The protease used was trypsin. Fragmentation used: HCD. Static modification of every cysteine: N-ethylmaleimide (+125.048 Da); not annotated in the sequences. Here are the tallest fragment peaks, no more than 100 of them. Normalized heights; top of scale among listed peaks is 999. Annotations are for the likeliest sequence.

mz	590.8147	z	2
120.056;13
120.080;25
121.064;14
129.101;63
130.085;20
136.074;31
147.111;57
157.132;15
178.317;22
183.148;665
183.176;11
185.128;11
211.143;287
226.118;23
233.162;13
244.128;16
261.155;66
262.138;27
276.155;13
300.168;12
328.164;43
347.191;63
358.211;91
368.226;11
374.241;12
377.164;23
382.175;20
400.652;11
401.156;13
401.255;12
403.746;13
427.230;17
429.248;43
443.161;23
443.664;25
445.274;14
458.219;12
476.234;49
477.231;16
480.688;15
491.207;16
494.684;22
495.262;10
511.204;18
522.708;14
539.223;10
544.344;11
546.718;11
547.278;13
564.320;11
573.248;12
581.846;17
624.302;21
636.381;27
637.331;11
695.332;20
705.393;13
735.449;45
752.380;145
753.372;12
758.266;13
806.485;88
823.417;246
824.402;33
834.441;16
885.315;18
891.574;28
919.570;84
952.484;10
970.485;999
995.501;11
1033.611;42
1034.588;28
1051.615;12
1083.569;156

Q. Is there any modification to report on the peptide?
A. No reportable modification.

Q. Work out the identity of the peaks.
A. 147.111 y1 +K, 276.155 y2 +E, 347.191 y3 +A, 476.234 y4 +E, 752.380 y6 +YL, 823.417 y7 +A, 970.485 y8 +F, 1083.569 y9 +I, 211.143 b2 +PI, 358.211 b3 +F, 429.248 b4 +A, 705.393 b6 +YL, 834.441 b7 +E, 129.101 y1-18, 130.085 y1-17, 458.219 y4-18, 477.231 y8-17^2+, 183.148 a2, 401.255 a4, 382.175 internal FAY, 495.262 internal IFAY, 120.080 F immonium, 136.074 Y immonium

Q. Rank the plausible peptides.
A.
1. PIFAYLEAEK | almost certain

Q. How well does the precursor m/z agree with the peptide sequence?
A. Computed m/z 590.8161, giving -2.3 ppm error.

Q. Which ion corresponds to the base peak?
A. m/z 970.485, ion y8, the last 8 residues (FAYLEAEK), charge 1+.

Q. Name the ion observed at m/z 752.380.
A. The ion y6 gives the peak at m/z 752.380; it corresponds to the last 6 residues (YLEAEK), charge 1+.

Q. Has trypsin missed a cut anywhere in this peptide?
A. Zero.